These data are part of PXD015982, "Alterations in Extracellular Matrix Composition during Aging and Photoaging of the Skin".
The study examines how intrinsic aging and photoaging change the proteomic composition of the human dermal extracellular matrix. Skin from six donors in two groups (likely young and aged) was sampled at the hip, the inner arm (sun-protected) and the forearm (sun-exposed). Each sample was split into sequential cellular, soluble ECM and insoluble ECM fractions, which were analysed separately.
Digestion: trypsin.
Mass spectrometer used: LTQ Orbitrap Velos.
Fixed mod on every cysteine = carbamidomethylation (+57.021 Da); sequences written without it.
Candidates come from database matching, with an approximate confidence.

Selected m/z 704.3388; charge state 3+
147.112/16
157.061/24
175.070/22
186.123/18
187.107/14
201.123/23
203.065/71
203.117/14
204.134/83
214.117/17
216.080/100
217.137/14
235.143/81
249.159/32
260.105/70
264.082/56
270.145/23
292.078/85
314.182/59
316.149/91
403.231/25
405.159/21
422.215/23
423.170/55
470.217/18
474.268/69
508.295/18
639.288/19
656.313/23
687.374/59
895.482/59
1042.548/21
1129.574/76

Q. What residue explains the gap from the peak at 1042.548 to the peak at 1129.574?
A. Peak-to-peak difference 87.026; matches serine (S), residue mass 87.032.

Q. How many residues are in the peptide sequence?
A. It contains 19 residues.

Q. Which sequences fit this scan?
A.
* SDIYVCMISFAHNVAAQGK, 99%

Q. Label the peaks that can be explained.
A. 147.112 (y1); 204.134 (y2); 403.231 (y4); 474.268 (y5); 687.374 (y7); 895.482 (y9); 1042.548 (y10); 1129.574 (y11); 203.065 (b2); 316.149 (b3); 186.123 (y2-H2O); 187.107 (y2-NH3); 314.182 (y3-H2O); 175.070 (a2); 201.123 (int(IS)); 214.117 (int(NV)); 260.105 (int(VC)); 264.082 (int(CM-CO)); 292.078 (int(CM)); 405.159 (int(CMI)); 422.215 (int(AHNV)); 423.170 (int(YVC)); 470.217 (int(FAHN))

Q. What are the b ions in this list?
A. b2 and b3.

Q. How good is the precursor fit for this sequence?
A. Calculation gives m/z 704.3398, hence an error of -1.4 ppm.

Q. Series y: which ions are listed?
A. y1, y2, y4, y5, y7, y9, y10 and y11.